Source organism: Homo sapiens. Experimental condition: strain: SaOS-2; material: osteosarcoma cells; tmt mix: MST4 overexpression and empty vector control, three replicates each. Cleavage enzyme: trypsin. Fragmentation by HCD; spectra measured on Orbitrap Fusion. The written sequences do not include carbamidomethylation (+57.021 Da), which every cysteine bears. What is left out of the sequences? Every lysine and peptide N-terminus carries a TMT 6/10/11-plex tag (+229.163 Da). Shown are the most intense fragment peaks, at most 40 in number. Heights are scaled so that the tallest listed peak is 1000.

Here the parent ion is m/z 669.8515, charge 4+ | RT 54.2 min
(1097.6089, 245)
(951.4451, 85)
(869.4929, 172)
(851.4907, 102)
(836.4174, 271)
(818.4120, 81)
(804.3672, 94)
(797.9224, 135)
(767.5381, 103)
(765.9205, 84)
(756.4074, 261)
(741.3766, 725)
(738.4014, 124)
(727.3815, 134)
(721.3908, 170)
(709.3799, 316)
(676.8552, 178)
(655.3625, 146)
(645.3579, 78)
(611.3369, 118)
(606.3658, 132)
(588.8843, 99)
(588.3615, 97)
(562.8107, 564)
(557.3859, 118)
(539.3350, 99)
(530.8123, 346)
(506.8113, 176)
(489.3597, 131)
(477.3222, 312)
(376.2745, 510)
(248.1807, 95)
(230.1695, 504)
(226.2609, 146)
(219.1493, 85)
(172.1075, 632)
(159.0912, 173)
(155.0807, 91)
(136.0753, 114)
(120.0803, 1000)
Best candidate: KFM(ox)QDPMEIFVDDETK (very high)
Modified residues: oxidation on M3; Elemental formula: C111[13C]12H193N22[15N]3O36S2; Monoisotopic mass: 2675.3795 Da; Intensity explained: 52%; Backbone bonds with an ion: 10 of 15; Taxon: Homo sapiens
Assignments:
(1097.6089, 245) [?]
(951.4451, 85) [?]
(869.4929, 172) [?]
(851.4907, 102) [?]
(836.4174, 271) [y5]
(818.4120, 81) [y5-H2O]
(804.3672, 94) [?]
(797.9224, 135) [b9++]
(767.5381, 103) [?]
(765.9205, 84) [?]
(756.4074, 261) [?]
(741.3766, 725) [b8++]
(738.4014, 124) [?]
(727.3815, 134) [?]
(721.3908, 170) [y4]
(709.3799, 316) [?]
(676.8552, 178) [b7++]
(655.3625, 146) [?]
(645.3579, 78) [?]
(611.3369, 118) [b6++]
(606.3658, 132) [y3]
(588.8843, 99) [?]
(588.3615, 97) [?]
(562.8107, 564) [b5++]
(557.3859, 118) [?]
(539.3350, 99) [?]
(530.8123, 346) [?]
(506.8113, 176) [?]
(489.3597, 131) [?]
(477.3222, 312) [y2]
(376.2745, 510) [y1]
(248.1807, 95) [?]
(230.1695, 504) [intact tag]
(226.2609, 146) [?]
(219.1493, 85) [?]
(172.1075, 632) [?]
(159.0912, 173) [?]
(155.0807, 91) [?]
(136.0753, 114) [?]
(120.0803, 1000) [imm F]